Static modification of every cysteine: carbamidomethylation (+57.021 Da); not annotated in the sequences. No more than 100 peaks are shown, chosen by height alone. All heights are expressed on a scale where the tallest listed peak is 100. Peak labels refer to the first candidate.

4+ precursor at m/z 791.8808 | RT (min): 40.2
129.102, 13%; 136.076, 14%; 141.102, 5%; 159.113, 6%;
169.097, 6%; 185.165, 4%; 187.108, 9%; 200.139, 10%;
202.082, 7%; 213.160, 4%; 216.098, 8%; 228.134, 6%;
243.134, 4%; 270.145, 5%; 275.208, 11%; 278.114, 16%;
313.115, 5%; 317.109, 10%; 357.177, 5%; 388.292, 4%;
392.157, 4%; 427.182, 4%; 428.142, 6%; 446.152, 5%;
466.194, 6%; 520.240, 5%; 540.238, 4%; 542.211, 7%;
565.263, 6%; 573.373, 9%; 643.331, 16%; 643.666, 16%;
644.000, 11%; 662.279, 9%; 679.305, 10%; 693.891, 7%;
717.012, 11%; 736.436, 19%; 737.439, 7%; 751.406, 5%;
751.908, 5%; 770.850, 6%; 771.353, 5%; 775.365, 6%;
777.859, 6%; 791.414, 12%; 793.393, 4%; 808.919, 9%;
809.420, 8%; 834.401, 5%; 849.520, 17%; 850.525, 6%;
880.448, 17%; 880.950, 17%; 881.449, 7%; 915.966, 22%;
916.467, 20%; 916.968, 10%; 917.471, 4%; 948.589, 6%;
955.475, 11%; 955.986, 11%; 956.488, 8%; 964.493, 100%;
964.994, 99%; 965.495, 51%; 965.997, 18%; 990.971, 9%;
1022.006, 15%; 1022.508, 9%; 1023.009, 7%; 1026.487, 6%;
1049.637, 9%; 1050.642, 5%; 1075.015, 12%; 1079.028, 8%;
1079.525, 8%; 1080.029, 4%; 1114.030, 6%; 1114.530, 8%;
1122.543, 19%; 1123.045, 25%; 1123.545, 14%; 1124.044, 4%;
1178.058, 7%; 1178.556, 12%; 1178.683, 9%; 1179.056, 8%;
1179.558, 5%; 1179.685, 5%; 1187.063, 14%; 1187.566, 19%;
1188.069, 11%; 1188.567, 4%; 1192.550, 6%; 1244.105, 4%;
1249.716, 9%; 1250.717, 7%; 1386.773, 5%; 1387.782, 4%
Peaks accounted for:
- y2 +KK, 275.208
- y3 +L, 388.292
- y5 +NA, 573.373
- y6 +Y, 736.436
- y7 +L, 849.520
- y8 +V, 948.589
- y9 +T, 1049.637
- y10 +E, 1178.683
- y11 +A, 1249.716
- y12 +H, 1386.773
- y12^2, 693.891
- y13^2 +D, 751.406
- y14^2 +D, 808.919
- y15^2 +E[Methyl], 880.448
- y16^2 +A, 915.966
- y17^2 +P, 964.493
- y17^3, 643.331
- y18^2 +D, 1022.006
- y19^2 +N, 1079.028
- y20^2 +S, 1122.543
- y21^2 +E, 1187.063
- b2 +VS, 187.108
- b5 +TNY, 565.263
- b6 +N, 679.305
- y1-H2O, 129.102
- y20-NH3^2, 1114.030
- y21-H2O^2, 1178.058
- y21-NH3^2, 1178.556
- b2-H2O, 169.097
- b3-H2O, 270.145
- b6-NH3, 662.279
- b7-NH3, 775.365
- a2, 159.113
- internal-VL-CO, 185.165
- internal-NI-CO, 200.139
- internal-SN, 202.082
- internal-VL, 213.160
- internal-TN, 216.098
- internal-NI, 228.134
- internal-IE, 243.134
- internal-NY, 278.114
- internal-SND, 317.109
- internal-NIE, 357.177
- internal-NYN, 392.157
- internal-DPAE[Methyl], 427.182
- internal-ESND, 446.152
- internal-STNY, 466.194
- internal-YNIE, 520.240
- internal-PAE[Methyl]DD, 542.211
- imm Y, 136.076
- y17^3 M+1, 643.666
- y17^3 M+2, 644.000
- y6 M+1, 737.439
- y13^2 M+1, 751.908
- y14^2 M+1, 809.420
- y7 M+1, 850.525
- y15^2 M+1, 880.950
- y15^2 M+2, 881.449
- y16^2 M+1, 916.467
- y16^2 M+2, 916.968
- y16^2 M+3, 917.471
- y17^2 M+1, 964.994
- y17^2 M+2, 965.495
- y17^2 M+3, 965.997
- y18^2 M+1, 1022.508
- y18^2 M+2, 1023.009
- y9 M+1, 1050.642
- y19^2 M+1, 1079.525
- y19^2 M+2, 1080.029
- y20-NH3^2 M+1, 1114.530
- y20^2 M+1, 1123.045
- y20^2 M+2, 1123.545
- y20^2 M+3, 1124.044
- y21-NH3^2 M+1, 1179.056
- y21-NH3^2 M+2, 1179.558
- y10 M+1, 1179.685
- y21^2 M+1, 1187.566
- y21^2 M+2, 1188.069
- y21^2 M+3, 1188.567
- y11 M+1, 1250.717
- y12 M+1, 1387.782
Top hit: VSTNYNIESNDPAE[Methyl]DDHAETVLYNALKK [fairly high]
Chemical formula: C136H210N36O51; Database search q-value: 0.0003; Measured neutral mass: 3163.494 Da

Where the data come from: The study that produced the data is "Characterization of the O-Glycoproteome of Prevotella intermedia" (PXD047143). The origin of the sample is Prevotella intermedia ATCC 25611 = DSM 20706. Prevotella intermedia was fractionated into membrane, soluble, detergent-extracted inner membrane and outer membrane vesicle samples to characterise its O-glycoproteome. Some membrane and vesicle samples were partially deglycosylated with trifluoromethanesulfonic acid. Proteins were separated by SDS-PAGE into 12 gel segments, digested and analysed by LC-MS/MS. The sample: strain: ATCC 25611. Digestion protease: trypsin. Measurements were performed with Orbitrap Fusion Lumos as the instrument.